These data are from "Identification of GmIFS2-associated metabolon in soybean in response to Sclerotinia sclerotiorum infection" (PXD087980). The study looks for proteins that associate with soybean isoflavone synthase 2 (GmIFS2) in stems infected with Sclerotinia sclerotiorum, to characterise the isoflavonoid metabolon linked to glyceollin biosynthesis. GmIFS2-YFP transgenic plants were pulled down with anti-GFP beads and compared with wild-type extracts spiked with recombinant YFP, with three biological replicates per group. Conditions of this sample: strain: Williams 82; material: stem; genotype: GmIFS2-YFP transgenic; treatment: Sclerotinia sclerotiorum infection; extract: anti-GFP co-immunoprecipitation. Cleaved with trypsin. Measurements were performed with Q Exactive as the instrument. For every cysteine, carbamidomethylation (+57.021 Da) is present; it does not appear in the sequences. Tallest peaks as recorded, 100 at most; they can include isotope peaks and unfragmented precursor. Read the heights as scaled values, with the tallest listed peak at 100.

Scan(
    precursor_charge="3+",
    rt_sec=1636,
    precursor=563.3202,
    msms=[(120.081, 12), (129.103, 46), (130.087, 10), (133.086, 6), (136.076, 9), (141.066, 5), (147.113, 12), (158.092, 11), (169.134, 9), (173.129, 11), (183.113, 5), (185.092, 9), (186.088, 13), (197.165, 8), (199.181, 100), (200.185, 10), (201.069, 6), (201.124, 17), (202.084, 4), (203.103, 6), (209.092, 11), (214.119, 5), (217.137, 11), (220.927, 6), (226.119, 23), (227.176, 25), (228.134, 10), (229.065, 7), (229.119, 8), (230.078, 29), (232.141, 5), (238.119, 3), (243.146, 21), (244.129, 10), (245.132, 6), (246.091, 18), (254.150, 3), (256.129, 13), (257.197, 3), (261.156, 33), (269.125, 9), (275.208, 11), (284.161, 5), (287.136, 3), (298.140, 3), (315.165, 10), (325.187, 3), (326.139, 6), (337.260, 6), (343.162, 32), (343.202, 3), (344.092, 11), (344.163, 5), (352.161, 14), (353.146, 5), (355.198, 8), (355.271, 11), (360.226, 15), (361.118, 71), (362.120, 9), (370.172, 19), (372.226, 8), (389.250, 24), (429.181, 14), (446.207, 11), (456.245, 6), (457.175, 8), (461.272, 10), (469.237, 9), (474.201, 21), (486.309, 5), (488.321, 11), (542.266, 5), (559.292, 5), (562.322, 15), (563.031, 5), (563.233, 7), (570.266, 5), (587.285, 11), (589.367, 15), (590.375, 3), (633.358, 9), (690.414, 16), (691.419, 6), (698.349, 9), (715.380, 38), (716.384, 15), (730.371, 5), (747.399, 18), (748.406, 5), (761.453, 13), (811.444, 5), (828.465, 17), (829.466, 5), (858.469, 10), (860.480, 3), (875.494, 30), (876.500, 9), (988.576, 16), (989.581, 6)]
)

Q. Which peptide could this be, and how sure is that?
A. KLIMNDLLNATTVNK (99%)

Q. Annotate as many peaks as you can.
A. 147.113 (y1); 261.156 (y2); 360.226 (y3); 461.272 (y4); 633.358 (y6); 747.399 (y7); 860.480 (y8); 355.271 (b3); 486.309 (b4); 715.380 (b6); 828.465 (b7); 129.103 (y1-H2O); 130.087 (y1-NH3); 243.146 (y2-H2O); 244.129 (y2-NH3); 343.202 (y3-NH3); 730.371 (y7-NH3); 337.260 (b3-H2O); 169.134 (b3-H2O(2+)); 698.349 (b6-NH3); 811.444 (b7-NH3); 716.384 (b6+i); 748.406 (y7+i); 829.466 (b7+i)

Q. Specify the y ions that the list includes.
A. y1, y2, y3, y4, y6, y7 and y8.

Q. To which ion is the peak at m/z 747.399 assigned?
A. Ion y7 is the peak at m/z 747.399: the last 7 residues (NATTVNK), charge 1+.

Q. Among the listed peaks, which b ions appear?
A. b3, b4, b6 and b7.